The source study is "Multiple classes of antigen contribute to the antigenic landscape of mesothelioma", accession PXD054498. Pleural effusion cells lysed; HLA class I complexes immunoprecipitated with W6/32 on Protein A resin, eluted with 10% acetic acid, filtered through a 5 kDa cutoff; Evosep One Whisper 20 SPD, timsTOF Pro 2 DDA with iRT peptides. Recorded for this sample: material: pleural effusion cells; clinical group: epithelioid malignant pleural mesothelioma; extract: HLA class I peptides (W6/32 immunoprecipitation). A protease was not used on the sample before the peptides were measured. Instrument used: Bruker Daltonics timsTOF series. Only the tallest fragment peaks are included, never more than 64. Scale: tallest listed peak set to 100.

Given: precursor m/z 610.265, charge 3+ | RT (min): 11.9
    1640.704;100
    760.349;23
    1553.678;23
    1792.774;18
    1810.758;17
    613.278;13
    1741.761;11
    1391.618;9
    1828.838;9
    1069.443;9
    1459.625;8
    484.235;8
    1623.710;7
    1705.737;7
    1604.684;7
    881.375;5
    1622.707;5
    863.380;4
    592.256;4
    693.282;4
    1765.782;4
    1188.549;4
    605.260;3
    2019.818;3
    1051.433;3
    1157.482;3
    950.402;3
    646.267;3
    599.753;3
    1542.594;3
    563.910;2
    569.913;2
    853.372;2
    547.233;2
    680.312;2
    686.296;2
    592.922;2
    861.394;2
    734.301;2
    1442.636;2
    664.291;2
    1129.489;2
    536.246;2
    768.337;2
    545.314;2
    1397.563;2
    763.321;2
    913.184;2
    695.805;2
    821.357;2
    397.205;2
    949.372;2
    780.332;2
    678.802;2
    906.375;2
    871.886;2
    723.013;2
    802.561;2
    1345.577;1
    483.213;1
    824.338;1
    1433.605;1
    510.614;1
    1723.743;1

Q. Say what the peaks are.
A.
397.205,y3
484.235,y4
599.753,b11-H2O++
613.278,y5
695.805,y12++
760.349,y6
768.337,y13-H2O++
853.372,a8
861.394,y7
881.375,b8
950.402,b9-H2O
1051.433,b10-H2O
1069.443,b10
1345.577,b12
1553.678,y13
1622.707,y14-H2O
1623.710,y14-NH3
1640.704,y14
1723.743,y15-H2O
1741.761,y15

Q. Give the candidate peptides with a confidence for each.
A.
  STSYNRGDSTFESKSY (very high)

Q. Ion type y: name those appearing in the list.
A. y3, y4, y5, y6, y7, y12, y13, y14 and y15.

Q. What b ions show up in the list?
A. b8, b10 and b12.

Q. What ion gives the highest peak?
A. At m/z 1640.704 the ion is y14, which denotes the last 14 residues (SYNRGDSTFESKSY), charge 1+.

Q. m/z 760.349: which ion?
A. That peak, m/z 760.349, is y6: the last 6 residues (FESKSY), charge 1+.